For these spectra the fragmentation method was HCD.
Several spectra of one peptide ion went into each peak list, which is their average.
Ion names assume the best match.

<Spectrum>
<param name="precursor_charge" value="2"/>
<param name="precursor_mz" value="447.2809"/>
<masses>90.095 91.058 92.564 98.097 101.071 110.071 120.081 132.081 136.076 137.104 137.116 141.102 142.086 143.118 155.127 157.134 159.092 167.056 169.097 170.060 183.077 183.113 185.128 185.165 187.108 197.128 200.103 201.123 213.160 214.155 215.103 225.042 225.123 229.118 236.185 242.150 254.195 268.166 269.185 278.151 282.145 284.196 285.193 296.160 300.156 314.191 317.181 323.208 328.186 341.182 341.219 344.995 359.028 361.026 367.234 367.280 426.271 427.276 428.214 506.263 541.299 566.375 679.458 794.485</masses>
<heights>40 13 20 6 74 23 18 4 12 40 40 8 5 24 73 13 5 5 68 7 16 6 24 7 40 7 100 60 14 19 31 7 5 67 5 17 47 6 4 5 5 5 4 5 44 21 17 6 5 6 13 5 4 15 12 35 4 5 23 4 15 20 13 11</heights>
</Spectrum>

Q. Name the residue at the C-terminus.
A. Lysine, symbol K.

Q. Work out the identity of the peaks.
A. y1 = 155.127 | y2 = 254.195 | y3 = 367.280 | y5 = 566.375 | y6 = 679.458 | y7 = 794.485 | b2 = 215.103 | b3 = 328.186 | y1-H2O = 137.116 | y2-H2O = 236.185 | a2 = 187.108 | internal DLA = 300.156 | internal QLV = 341.219 | internal LAQL = 426.271 | internal DLAQ = 428.214 | immonium Q = 101.071

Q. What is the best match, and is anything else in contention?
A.
1) VDLAQLVK[Label:13C(6)15N(2)] (0.99)

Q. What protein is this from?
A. Biosynthetic arginine decarboxylase (speA, P21170), residues 70 to 77.

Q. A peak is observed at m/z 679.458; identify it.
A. m/z 679.458 corresponds to y6, i.e. the last 6 residues (LAQLVK), charge 1+.